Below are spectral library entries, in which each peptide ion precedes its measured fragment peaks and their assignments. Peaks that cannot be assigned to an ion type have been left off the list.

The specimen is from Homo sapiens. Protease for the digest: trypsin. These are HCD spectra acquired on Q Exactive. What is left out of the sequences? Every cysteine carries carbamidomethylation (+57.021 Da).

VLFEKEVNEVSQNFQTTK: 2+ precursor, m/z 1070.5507
120.081 / 0.26 imm(F)
129.102 / 0.58 y1-H2O
147.113 / 0.20 y1
185.165 / 0.32 a2
213.160 / 0.59 b2
240.134 / 0.31 int EK-H2O
248.160 / 0.18 y2
258.144 / 0.14 int EK
277.118 / 0.26 int FE
349.208 / 0.42 y3
360.227 / 0.29 b3
405.213 / 0.14 int FEK
477.266 / 0.26 y4
489.270 / 0.29 b4
617.365 / 0.13 b5
624.334 / 0.25 y5
728.397 / 0.22 b6-H2O
738.376 / 0.33 y6
746.407 / 0.66 b6
826.416 / 0.28 y14++
845.476 / 0.48 b7
866.434 / 0.19 y7
890.935 / 0.13 y15++
953.466 / 1.00 y8
959.520 / 0.13 b8
964.473 / 0.25 y16++
1052.534 / 0.55 y9
1061.542 / 0.18 precursor-H2O++
1062.038 / 0.37 precursor-NH3++
1088.560 / 0.19 b9
1181.577 / 0.34 y10
1187.627 / 0.22 b10
1278.598 / 0.13 y11-NH3
1295.621 / 0.86 y11
1394.690 / 0.58 y12
1505.727 / 0.10 y13-H2O
1506.724 / 0.10 y13-H2O isotope
1523.731 / 0.65 y13
1651.828 / 0.20 y14
Estimated confidence: very high

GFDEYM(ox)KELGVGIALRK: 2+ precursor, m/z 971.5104
120.081 / 0.05 imm(F)
129.102 / 0.14 y1-H2O
136.076 / 0.05 imm(Y)
147.112 / 0.05 y1
177.102 / 0.05 a2
245.076 / 0.10 int DE
276.138 / 0.06 int M(ox)K
303.213 / 0.05 y2
320.123 / 0.12 b3
408.140 / 0.04 int DEY
416.297 / 0.04 y3
421.170 / 0.05 a4
449.165 / 0.11 b4
487.333 / 0.14 y4
584.234 / 0.08 a5
612.228 / 0.07 b5
633.897 / 0.04 y12-CH4SO++
657.439 / 0.26 y6
665.892 / 0.05 y12++
695.265 / 0.05 b6-CH4SO
715.431 / 0.07 y13-CH4SO++
747.427 / 0.08 y13++
756.507 / 0.08 y7
759.264 / 0.04 b6
779.949 / 0.09 y14-CH4SO++
811.950 / 0.08 y14++
813.528 / 0.42 y8
898.455 / 0.04 b16++
926.610 / 0.35 y9
939.507 / 1.00 precursor-CH4SO++
952.400 / 0.09 b8-CH4SO
962.502 / 0.09 precursor-H2O++
963.001 / 0.12 precursor-NH3++
998.389 / 0.04 b8-H2O
1016.399 / 0.08 b8
1037.643 / 0.04 y10-H2O
1055.654 / 0.44 y10
1065.486 / 0.05 b9-CH4SO
1129.480 / 0.05 b9
1183.748 / 0.27 y11
1221.578 / 0.05 b11-CH4SO
1266.787 / 0.17 y12-CH4SO
1285.572 / 0.04 b11
1330.793 / 0.08 y12
1429.841 / 0.05 y13-CH4SO
Estimated confidence: very high

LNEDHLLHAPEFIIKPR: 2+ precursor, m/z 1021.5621
110.071 / 0.06 imm(H)
120.081 / 0.03 imm(F)
175.119 / 0.06 y1
251.150 / 0.04 int HL
272.171 / 0.18 y2
366.178 / 0.03 int DHL
400.266 / 0.09 y3
513.349 / 0.05 y4
581.267 / 0.15 a5
609.261 / 0.35 b5
626.428 / 0.04 y5
694.349 / 0.24 a6
704.336 / 0.04 b6-H2O
705.319 / 0.05 b6-NH3
722.344 / 0.58 b6
773.501 / 0.11 y6
785.961 / 0.40 y13++
807.432 / 0.10 a7
817.418 / 0.03 b7-H2O
818.403 / 0.03 b7-NH3
835.428 / 0.43 b7
843.476 / 0.11 y14++
907.997 / 0.05 y15++
944.494 / 0.13 a8
954.477 / 0.03 b8-H2O
965.017 / 0.06 y16++
972.485 / 0.33 b8
982.569 / 0.03 y8-NH3
999.596 / 0.93 y8
1012.556 / 0.20 precursor-H2O++
1013.053 / 0.32 precursor-NH3++
1015.529 / 0.07 a9
1043.524 / 0.34 b9
1053.606 / 0.03 y9-NH3
1070.632 / 0.72 y9
1207.691 / 1.00 y10
1320.776 / 0.61 y11
1433.857 / 0.20 y12
1529.767 / 0.04 b13
1642.850 / 0.05 b14
1770.951 / 0.06 b15
Estimated confidence: very high

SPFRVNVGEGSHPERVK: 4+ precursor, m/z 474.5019
110.071 / 0.68 imm(H)
120.081 / 0.11 imm(F)
129.102 / 0.28 y1-H2O
147.112 / 0.06 y1
157.097 / 0.27 a2
185.092 / 0.09 b2
187.071 / 0.05 int GE
314.692 / 0.24 y5++
351.189 / 0.05 b6++
383.223 / 0.08 y6++
420.719 / 0.05 b8-NH3++
452.743 / 0.24 y16++++
452.994 / 0.24 y16++++ isotope
455.247 / 0.16 y8++
517.287 / 0.06 int FRVN
519.769 / 0.05 y9++
531.323 / 0.08 y4
548.279 / 0.36 y10++
570.971 / 0.69 y15+++
597.814 / 0.07 y11++
603.321 / 0.27 y16+++
611.351 / 0.05 y5-NH3
614.339 / 0.10 int PFRVN
628.376 / 1.00 y5
673.373 / 0.06 a6
701.370 / 0.16 b6
765.437 / 0.07 y6
1043.523 / 0.07 b10
Estimated confidence: very high